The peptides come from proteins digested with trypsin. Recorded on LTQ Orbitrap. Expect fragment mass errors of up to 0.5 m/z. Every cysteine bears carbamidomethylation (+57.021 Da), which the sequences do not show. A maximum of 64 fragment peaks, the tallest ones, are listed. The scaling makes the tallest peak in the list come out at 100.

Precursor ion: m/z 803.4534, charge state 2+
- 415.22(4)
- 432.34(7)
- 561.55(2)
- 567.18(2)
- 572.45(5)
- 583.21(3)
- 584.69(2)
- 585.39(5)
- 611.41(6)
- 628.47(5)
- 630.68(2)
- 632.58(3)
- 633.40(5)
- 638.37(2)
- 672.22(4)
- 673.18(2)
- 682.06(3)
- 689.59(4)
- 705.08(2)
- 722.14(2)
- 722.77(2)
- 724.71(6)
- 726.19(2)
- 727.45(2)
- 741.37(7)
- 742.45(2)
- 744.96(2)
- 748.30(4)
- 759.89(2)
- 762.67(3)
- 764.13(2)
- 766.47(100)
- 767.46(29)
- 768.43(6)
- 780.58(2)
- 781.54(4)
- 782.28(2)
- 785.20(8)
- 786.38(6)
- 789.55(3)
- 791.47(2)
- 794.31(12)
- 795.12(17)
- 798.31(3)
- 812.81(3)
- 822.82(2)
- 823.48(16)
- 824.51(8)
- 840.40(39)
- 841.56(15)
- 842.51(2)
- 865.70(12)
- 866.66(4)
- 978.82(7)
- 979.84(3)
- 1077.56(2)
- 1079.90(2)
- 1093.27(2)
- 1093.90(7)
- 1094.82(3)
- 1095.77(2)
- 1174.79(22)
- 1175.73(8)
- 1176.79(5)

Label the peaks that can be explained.
572.45 = y6, 766.47 = y8, 865.70 = y9, 978.82 = y10, 1174.79 = y12, 432.34 = b4, 628.47 = b6, 741.37 = b7, 840.40 = b8, 415.22 = b4-17, 611.41 = b6-17, 823.48 = b8-17, 794.31 = precursor-18^2, 742.45 = b7 M+1, 767.46 = y8 M+1, 824.51 = b8-17 M+1, 841.56 = b8 M+1, 866.66 = y9 M+1, 979.84 = y10 M+1, 1175.73 = y12 M+1

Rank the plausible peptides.
YPGNPVLVPPPGIGTK (high)

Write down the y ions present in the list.
y6, y8, y9, y10 and y12.